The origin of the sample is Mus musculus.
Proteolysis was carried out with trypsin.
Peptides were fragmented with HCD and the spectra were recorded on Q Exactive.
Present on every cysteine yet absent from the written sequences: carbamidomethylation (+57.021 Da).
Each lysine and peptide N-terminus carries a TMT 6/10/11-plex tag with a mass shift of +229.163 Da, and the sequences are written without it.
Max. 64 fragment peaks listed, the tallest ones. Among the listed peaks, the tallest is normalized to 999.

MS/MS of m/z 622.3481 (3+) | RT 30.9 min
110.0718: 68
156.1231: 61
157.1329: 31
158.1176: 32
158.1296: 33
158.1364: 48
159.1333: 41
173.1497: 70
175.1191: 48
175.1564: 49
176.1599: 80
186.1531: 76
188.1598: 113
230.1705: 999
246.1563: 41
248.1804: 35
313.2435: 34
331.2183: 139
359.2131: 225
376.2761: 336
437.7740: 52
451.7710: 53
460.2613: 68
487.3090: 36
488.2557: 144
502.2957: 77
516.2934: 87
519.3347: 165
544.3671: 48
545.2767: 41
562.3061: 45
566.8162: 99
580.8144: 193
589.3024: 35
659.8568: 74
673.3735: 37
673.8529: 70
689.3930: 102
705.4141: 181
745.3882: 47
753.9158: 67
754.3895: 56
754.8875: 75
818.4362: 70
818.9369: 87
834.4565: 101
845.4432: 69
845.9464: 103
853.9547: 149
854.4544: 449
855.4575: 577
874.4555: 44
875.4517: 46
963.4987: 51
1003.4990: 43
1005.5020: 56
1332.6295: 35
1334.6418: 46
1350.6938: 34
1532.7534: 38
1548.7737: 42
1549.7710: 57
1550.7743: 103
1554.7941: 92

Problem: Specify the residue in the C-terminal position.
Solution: K (lysine).

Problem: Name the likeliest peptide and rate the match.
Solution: EEGKEEWE[Methyl]K
Estimated confidence: 90%

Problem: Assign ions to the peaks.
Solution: 230.1705 cleaved tag, 331.2183 a1, 359.2131 b1, 376.2761 y1, 451.7710 b4^2, 460.2613 a2, 488.2557 b2, 516.2934 b5^2, 519.3347 y2, 545.2767 b3, 580.8144 b6^2, 673.3735 EGKE internal, 673.8529 b7^2, 689.3930 y7^2, 705.4141 y3, 745.3882 b8^2, 753.9158 y8^2, 834.4565 y4, 963.4987 y5